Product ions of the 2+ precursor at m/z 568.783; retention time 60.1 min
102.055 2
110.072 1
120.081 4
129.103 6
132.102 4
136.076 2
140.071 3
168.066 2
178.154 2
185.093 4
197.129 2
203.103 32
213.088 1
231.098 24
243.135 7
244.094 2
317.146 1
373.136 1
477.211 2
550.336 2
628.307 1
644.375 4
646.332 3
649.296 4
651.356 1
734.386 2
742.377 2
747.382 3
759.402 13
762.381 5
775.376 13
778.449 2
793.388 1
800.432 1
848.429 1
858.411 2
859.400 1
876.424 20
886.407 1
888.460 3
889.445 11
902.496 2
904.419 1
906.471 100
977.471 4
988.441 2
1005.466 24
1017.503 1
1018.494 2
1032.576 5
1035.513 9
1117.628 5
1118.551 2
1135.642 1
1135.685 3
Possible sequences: {"TEFDRLNEI": "confident, 99%"}
Elemental formula: C49H77N13O18 | Calculated mass: 1135.5510 Da | Explained intensity: 80% | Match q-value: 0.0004 | Protein: GRAM domain-containing protein 4 (GRAMD4, Q6IC98) | Protein's organism: Homo sapiens | Precursor neutral mass: 1135.551 Da
Ion assignments: 102.055 [immonium E]; 120.081 [immonium F]; 132.102 [y1]; 203.103 [a2]; 213.088 [b2-H2O]; 231.098 [b2]; 243.135 [y2-H2O]; 244.094 [NE internal]; 644.375 [y5]; 649.296 [b5]; 734.386 [a6]; 742.377 [y6-NH3]; 759.402 [y6]; 762.381 [b6]; 848.429 [a7]; 858.411 [b7-H2O]; 859.400 [b7-NH3]; 876.424 [b7]; 888.460 [y7-H2O]; 889.445 [y7-NH3]; 906.471 [y7]; 977.471 [a8]; 988.441 [b8-NH3]; 1005.466 [b8]; 1017.503 [y8-H2O]; 1018.494 [y8-NH3]; 1035.513 [y8]

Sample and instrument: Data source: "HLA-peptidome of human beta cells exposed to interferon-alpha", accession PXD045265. The sample was taken from Homo sapiens. Sample details: strain: ECN90 beta-cell line; material: pancreatic beta cells; treatment: interferon-alpha; fraction: even HPLC fractions pool. The analysis was done without digesting the sample with a protease. Run on Q Exactive HF.